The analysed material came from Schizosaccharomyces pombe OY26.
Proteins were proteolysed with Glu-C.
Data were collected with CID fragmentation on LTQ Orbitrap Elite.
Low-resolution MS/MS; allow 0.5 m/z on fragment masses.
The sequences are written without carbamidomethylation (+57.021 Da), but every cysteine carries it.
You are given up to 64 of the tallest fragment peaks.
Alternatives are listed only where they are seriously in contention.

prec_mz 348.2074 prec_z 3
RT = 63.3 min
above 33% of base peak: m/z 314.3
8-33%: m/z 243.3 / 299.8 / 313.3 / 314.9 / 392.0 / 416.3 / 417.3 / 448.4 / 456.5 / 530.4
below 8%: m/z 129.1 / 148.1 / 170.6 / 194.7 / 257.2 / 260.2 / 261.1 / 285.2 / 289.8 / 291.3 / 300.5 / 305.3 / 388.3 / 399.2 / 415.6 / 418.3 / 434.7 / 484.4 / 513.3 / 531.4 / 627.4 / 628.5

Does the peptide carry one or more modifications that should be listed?
No, nothing to report.

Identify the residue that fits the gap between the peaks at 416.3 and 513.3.
Peak-to-peak difference 97.0; matches proline (P), residue mass 97.1.

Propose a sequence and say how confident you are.
1) MKGVPLRLE | almost certain, 99%

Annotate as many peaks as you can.
| m/z | ion |
|---|---|
| 261.1 | y2 |
| 417.3 | y3 |
| 530.4 | y4 |
| 627.4 | y5 |
| 314.3 | y5^2 |
| 456.5 | y8^2 |
| 260.2 | b2 |
| 416.3 | b4 |
| 513.3 | b5 |
| 392.0 | b7^2 |
| 448.4 | b8^2 |
| 243.3 | b2-NH3 or y2-H2O |
| 418.3 | y3 isotope |
| 531.4 | y4 isotope |
| 628.5 | y5 isotope |